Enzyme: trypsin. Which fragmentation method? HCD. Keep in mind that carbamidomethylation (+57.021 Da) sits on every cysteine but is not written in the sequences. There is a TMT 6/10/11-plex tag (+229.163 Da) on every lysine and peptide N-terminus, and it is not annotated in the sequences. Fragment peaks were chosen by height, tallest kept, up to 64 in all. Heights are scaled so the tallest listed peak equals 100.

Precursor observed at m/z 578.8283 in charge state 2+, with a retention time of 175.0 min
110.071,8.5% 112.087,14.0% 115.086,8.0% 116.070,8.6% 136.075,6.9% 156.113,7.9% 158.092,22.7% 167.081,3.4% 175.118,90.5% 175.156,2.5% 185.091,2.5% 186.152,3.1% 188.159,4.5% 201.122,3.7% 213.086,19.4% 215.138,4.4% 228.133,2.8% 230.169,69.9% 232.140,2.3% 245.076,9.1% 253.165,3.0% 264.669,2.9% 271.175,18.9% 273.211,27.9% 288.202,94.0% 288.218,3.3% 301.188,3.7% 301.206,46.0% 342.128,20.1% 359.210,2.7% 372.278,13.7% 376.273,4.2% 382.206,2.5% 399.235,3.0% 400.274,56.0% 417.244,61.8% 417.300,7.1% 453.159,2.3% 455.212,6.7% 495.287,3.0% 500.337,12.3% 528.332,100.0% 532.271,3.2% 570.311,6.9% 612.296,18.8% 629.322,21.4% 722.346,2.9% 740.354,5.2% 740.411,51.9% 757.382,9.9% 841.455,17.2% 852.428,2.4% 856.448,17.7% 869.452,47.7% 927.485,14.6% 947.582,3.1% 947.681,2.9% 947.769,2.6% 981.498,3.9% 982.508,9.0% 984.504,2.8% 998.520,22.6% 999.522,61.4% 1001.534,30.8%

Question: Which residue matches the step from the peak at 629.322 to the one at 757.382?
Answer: Taking the difference yields 128.060, in agreement with glutamine (Q), residue mass 128.059.

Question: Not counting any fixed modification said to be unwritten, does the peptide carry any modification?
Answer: The answer is no.

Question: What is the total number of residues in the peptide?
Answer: The peptide has 8 residues.

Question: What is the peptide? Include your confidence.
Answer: AVQPDELR (confidence 0.99)

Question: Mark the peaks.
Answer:
ion	m/z
imm. R-NH3	112.087
y1-NH3	158.092
y1	175.118
int. PD-CO	185.091
int. PD	213.086
int. VQ	228.133
cleaved tag	230.169
int. DE	245.076
y2-NH3	271.175
a1	273.211
y2	288.202
b1	301.206
int. PDE	342.128
a2	372.278
y3-H2O	399.235
b2	400.274
y3	417.244
int. PDEL	455.212
a3	500.337
b3	528.332
y4	532.271
precursor-NH3++	570.311
y5-NH3	612.296
y5	629.322
y6-NH3	740.354
b5	740.411
y6	757.382
a6	841.455
b6-NH3	852.428
y7	856.448
b6	869.452

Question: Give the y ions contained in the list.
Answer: y1, y2, y3, y4, y5, y6 and y7.

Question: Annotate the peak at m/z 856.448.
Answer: The signal at m/z 856.448 corresponds to y7, namely the last 7 residues (VQPDELR), charge 1+.

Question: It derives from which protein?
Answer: Flagellar associated protein (CHLRE_12g518050v5, A0A2K3D3W4), residues 589 to 596.

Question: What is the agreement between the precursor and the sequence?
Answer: Error in ppm: -2.6 (calculated m/z 578.8298).